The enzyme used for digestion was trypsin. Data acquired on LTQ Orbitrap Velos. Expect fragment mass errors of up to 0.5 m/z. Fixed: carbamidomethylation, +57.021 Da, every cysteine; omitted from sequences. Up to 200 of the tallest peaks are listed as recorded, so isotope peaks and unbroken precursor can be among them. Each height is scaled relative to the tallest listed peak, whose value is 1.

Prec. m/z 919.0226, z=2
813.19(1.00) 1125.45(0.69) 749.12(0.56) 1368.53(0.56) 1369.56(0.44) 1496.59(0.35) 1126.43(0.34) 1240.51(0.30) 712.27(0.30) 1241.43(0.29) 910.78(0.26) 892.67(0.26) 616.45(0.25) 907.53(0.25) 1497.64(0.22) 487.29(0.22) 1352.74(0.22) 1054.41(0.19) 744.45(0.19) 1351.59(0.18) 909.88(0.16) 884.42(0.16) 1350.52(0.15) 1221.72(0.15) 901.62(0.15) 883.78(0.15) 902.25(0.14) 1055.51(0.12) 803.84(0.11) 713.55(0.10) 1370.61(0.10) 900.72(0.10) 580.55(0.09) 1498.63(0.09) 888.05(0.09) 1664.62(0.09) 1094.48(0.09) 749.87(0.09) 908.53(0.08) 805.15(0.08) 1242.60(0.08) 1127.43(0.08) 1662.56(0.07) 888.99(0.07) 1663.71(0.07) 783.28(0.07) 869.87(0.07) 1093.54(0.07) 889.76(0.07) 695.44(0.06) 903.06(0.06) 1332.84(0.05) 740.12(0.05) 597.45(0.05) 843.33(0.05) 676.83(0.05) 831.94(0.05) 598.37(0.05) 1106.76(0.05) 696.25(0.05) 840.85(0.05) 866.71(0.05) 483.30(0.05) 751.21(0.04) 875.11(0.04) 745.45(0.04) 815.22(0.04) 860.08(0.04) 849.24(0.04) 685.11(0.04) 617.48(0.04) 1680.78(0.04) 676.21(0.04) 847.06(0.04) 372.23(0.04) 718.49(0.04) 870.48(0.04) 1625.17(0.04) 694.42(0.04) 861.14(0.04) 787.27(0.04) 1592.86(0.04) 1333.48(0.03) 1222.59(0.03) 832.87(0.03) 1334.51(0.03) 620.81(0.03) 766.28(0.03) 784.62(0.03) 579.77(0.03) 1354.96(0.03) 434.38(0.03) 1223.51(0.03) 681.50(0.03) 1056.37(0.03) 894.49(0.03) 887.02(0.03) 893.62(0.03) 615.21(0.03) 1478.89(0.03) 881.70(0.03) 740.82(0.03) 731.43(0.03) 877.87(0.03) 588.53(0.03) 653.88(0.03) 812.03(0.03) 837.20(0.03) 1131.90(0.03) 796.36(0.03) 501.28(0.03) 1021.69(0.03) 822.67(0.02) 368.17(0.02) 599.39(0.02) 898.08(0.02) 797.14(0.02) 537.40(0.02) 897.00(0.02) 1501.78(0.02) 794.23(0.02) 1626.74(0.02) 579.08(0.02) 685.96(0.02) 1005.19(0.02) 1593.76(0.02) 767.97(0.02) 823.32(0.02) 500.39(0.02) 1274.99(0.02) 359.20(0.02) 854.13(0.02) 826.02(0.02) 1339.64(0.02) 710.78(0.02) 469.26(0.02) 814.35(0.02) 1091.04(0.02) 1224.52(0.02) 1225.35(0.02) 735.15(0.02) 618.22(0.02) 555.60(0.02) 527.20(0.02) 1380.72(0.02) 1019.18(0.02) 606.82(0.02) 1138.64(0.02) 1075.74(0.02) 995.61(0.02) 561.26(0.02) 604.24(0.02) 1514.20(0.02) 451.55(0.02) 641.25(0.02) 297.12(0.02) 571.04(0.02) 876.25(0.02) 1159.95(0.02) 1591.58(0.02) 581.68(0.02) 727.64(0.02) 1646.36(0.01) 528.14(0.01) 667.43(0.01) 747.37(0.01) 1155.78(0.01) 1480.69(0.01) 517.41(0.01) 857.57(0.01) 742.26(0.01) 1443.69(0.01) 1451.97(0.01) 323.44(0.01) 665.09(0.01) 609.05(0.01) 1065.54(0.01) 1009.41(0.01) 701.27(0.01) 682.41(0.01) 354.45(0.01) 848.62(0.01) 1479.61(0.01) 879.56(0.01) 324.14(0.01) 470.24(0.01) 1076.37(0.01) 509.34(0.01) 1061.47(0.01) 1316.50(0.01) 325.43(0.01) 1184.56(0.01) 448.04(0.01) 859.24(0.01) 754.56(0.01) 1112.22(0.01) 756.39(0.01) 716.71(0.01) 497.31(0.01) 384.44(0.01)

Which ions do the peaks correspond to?
487.29 y4, 616.45 y5, 617.48 y5 13C, 694.42 b6-H2O, 712.27 b6, 744.45 y6, 745.45 y6 13C, 749.12 y12++, 766.28 b7-NH3, 783.28 b7, 803.84 y13-H2O++, 813.19 y13++, 907.53 y7, 908.53 y7 13C, 909.88 precursor-H2O++, 910.78 precursor-NH3++, 1054.41 y8, 1055.51 y8 13C, 1093.54 b9, 1125.45 y9, 1126.43 y9 13C, 1221.72 b10, 1240.51 y10, 1241.43 y10 13C, 1350.52 b11, 1351.59 y11-NH3, 1368.53 y11, 1369.56 y11 13C, 1496.59 y12, 1497.64 y12 13C

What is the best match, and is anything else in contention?
VLKKQDAFYKEQLAR [99%]

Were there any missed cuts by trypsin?
No cut occurred after K3, K4 and K10, so the count is 3.

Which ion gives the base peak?
m/z 813.19 is assigned as y13++, that is, the last 13 residues (KKQDAFYKEQLAR), charge 2+.

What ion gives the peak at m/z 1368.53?
It is y11 at m/z 1368.53: the last 11 residues (QDAFYKEQLAR), charge 1+.

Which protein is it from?
MICOS complex subunit MIC19 (CHCHD3, Q9NX63), residues 133 to 147.